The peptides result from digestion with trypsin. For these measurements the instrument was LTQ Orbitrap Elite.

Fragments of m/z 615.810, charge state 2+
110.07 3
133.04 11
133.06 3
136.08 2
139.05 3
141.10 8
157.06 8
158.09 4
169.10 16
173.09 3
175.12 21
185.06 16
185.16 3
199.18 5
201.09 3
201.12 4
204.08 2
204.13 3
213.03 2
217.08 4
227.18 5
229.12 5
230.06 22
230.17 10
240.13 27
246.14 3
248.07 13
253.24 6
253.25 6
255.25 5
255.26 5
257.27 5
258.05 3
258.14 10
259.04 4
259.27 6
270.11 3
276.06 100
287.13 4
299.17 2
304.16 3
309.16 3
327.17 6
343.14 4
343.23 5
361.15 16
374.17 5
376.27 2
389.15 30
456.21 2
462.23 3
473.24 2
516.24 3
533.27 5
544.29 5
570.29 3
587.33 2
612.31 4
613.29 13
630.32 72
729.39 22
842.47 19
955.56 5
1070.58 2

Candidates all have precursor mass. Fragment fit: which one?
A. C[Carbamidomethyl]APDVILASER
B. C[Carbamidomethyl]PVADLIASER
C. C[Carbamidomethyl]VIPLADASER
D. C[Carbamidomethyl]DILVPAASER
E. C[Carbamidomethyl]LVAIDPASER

Selected: D, C[Carbamidomethyl]DILVPAASER. Counting the matched b and y ions gives 4 for A, 4 for B, 4 for C, 11 for D and 4 for E.

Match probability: 0.99
Fragment ions: 175.12 [y1 +R]; 304.16 [y2 +E]; 462.23 [y4 +AS]; 533.27 [y5 +A]; 630.32 [y6 +P]; 729.39 [y7 +V]; 842.47 [y8 +L]; 955.56 [y9 +I]; 1070.58 [y10 +D]; 276.06 [b2 +C[Carbamidomethyl]D]; 389.15 [b3 +I]; 158.09 [y1-NH3]; 287.13 [y2-NH3]; 374.17 [y3-NH3]; 516.24 [y5-NH3]; 612.31 [y6-H2O]; 613.29 [y6-NH3]; 258.05 [b2-H2O]; 133.04 [a1]; 248.07 [a2]; 361.15 [a3]; 141.10 [PA-CO internal]; 169.10 [PA internal]; 199.18 [IL-CO internal]; 201.12 [DI-CO internal]; 217.08 [SE internal]; 227.18 [IL internal]; 229.12 [DI internal]; 240.13 [PAA internal]; 327.17 [PAAS internal]; 456.21 [PAASE internal]